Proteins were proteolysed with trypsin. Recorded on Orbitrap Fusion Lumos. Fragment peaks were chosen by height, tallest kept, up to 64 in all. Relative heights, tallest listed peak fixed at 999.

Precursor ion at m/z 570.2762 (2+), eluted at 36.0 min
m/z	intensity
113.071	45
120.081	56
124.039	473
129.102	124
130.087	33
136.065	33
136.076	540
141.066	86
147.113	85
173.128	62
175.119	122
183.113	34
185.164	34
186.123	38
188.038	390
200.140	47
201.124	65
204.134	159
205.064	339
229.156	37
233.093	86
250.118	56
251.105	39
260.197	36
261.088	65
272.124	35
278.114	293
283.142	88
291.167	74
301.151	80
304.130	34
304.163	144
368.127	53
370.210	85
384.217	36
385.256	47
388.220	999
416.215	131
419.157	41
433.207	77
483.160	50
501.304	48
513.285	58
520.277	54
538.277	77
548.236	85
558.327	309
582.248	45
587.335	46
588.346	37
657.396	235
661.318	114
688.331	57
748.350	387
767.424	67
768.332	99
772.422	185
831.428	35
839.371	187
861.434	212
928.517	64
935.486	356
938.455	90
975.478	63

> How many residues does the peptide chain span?
A total of 11 residues.

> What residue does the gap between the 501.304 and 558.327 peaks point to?
For a gap of 57.023, the match is glycine (G), with residue mass 57.021.

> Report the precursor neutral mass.
1138.538 Da, found by subtracting 1.00728 from the m/z and multiplying the difference by 2.

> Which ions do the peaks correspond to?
{"y1 +K": 147.113, "y2 +G": 204.134, "y3 +S": 291.167, "y4 +P": 388.220, "y5 +L": 501.304, "y6 +G": 558.327, "y7 +V": 657.396, "y8 +N[Deamidated]": 772.422, "y9 +Y": 935.486, "b2 +GM[Oxidation]": 205.064, "b3 +Y": 368.127, "b4 +N[Deamidated]": 483.160, "y1-18": 129.102, "y1-17": 130.087, "y2-18": 186.123, "y4-18": 370.210, "b2-64": 141.066, "b3-64": 304.130, "b4-64": 419.157, "b7-64": 688.331, "precursor-64^2+": 538.277, "internal-N[Deamidated]VG": 272.124, "immonium Y": 136.076}

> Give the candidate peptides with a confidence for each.
GM[Oxidation]YN[Deamidated]VGLPSGK
Estimated confidence: very high, 99%